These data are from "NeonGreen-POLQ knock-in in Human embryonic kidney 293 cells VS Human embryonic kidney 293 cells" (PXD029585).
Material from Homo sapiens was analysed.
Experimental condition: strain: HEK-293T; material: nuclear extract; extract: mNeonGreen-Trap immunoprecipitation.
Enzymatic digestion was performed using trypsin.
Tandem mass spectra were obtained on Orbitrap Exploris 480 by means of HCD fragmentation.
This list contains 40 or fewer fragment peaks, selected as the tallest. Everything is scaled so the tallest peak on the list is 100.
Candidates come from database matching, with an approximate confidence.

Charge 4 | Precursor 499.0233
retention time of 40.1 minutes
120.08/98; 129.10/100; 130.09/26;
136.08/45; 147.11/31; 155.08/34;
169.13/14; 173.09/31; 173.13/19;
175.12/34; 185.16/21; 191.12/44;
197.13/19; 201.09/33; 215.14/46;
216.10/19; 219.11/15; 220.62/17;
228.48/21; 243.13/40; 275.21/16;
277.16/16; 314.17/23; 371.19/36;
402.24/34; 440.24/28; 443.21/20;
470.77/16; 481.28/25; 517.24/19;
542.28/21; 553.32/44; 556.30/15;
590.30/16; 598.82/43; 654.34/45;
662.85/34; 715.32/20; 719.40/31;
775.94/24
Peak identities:
129.10,y1-H2O
215.14,a2
654.34,b11-NH3++
598.82,y9++
243.13,b2
371.19,int. QIE
662.85,b11++
719.40,y11++
147.11,y1
130.09,y1-NH3
775.94,y12++
314.17,b3
542.28,y8++
443.21,b4
275.21,y2
590.30,y9-NH3++
556.30,b5
Best match: LEAELLQIEERHQEKK
Confidence: confident, 99%
Not ruled out: nothing close
Mods: none
Chemical formula: C86H145N25O29
Theoretical neutral mass: 1992.0640 Da
Precursor error: +0.0 ppm
Matched intensity: 46%
Bonds covered: 9 of 15